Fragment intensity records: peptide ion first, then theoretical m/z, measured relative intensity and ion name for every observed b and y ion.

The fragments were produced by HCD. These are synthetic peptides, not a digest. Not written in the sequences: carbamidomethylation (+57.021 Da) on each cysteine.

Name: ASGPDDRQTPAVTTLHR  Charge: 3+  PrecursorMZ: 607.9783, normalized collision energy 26
    159.076[15%] <b2>
    175.119[18%] <y1>
    312.178[5%] <y2>
    314.182[21%] <y5²⁺>
    363.716[4%] <y6²⁺>
    425.262[17%] <y3>
    447.761[83%] <y8²⁺>
    464.710[20%] <b9²⁺>
    513.236[17%] <b10²⁺>
    526.310[33%] <y4>
    548.755[39%] <b11²⁺>
    598.289[23%] <b12²⁺>
    627.357[100%] <y5>
    640.365[11%] <y11²⁺>
    648.813[6%] <b13²⁺>
    697.879[16%] <y12²⁺>
    726.426[38%] <y6>
    755.878[5%] <b15²⁺>
    797.463[22%] <y7>
    803.918[37%] <y14²⁺>
    824.408[5%] <b16²⁺>
    827.364[5%] <b8>
    832.429[91%] <y15²⁺>
    875.945[7%] <y16²⁺>
    894.516[46%] <y8>
    928.412[47%] <b9>
    1096.502[7%] <b11>

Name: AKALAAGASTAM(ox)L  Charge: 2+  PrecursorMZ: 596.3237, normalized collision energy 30
    132.102[15%] <y1>
    200.139[27%] <b2>
    271.176[12%] <b3>
    279.137[100%] <y2>
    350.174[22%] <y3>
    384.261[22%] <b4>
    421.740[7%] <b10²⁺>
    451.222[7%] <y4>
    455.298[22%] <b5>
    457.259[12%] <b11²⁺>
    526.335[24%] <b6>
    530.776[10%] <b12²⁺>
    538.254[8%] <y5>
    583.356[8%] <b7>
    609.291[4%] <y6>
    654.393[25%] <b8>
    666.313[11%] <y7>
    737.350[14%] <y8>
    741.425[9%] <b9>
    808.387[9%] <y9>
    842.473[20%] <b10>
    913.510[56%] <b11>
    1060.546[12%] <b12>

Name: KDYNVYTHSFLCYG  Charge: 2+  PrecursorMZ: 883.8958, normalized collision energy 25
    239.103[16%] <y2>
    244.129[11%] <b2>
    399.133[67%] <y3>
    407.193[9%] <b3>
    511.241[3%] <b8²⁺>
    512.217[9%] <y4>
    521.235[3%] <b4>
    554.757[15%] <b9²⁺>
    620.304[31%] <b5>
    628.291[20%] <b10²⁺>
    659.286[5%] <y5>
    684.833[41%] <b11²⁺>
    746.318[7%] <y6>
    764.848[100%] <b12²⁺>
    783.367[16%] <b6>
    846.380[50%] <b13²⁺>
    883.377[17%] <y7>
    984.424[16%] <y8>
    1021.474[19%] <b8>
    1108.506[10%] <b9>
    1147.488[21%] <y9>
    1246.556[3%] <y10>
    1255.574[11%] <b10>
    1360.599[2%] <y11>
    1368.658[17%] <b11>

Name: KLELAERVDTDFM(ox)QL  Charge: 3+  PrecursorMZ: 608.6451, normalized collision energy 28
    132.102[12%] <y1>
    242.186[2%] <b2>
    260.160[13%] <y2>
    371.229[2%] <b3>
    407.196[2%] <y3>
    484.313[1%] <b4>
    527.798[4%] <b9²⁺>
    555.350[1%] <b5>
    578.322[3%] <b10²⁺>
    635.836[67%] <b11²⁺>
    709.370[100%] <b12²⁺>
    782.887[60%] <b13²⁺>
    846.917[23%] <b14²⁺>
    1054.589[2%] <b9>
    1270.664[3%] <b11>

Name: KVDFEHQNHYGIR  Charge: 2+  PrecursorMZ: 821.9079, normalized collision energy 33
    175.119[48%] <y1>
    228.171[7%] <b2>
    288.203[7%] <y2>
    343.198[24%] <b3>
    345.224[36%] <y3>
    490.266[7%] <b4>
    508.288[39%] <y4>
    512.757[38%] <y8²⁺>
    568.268[9%] <b9²⁺>
    577.279[13%] <y9²⁺>
    619.309[18%] <b5>
    645.347[36%] <y5>
    649.799[1%] <b10²⁺>
    650.813[43%] <y10²⁺>
    708.326[87%] <y11²⁺>
    734.852[6%] <b12²⁺>
    756.367[25%] <b6>
    757.860[46%] <y12²⁺>
    759.390[59%] <y6>
    884.426[14%] <b7>
    887.448[77%] <y7>
    998.469[8%] <b8>
    1024.507[100%] <y8>
    1135.528[13%] <b9>
    1153.550[37%] <y9>
    1298.591[8%] <b10>
    1300.618[32%] <y10>
    1415.645[36%] <y11>
    1468.697[8%] <b12>
    1514.714[8%] <y12>

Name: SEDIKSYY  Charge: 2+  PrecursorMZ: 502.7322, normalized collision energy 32
    182.081[97%] <y1>
    217.082[100%] <b2>
    330.664[1%] <b6²⁺>
    332.109[60%] <b3>
    345.145[11%] <y2>
    432.177[5%] <y3>
    445.193[7%] <b4>
    560.271[70%] <y4>
    573.288[6%] <b5>
    660.320[16%] <b6>
    673.356[27%] <y5>
    788.383[53%] <y6>
    823.383[6%] <b7>
    917.425[2%] <y7>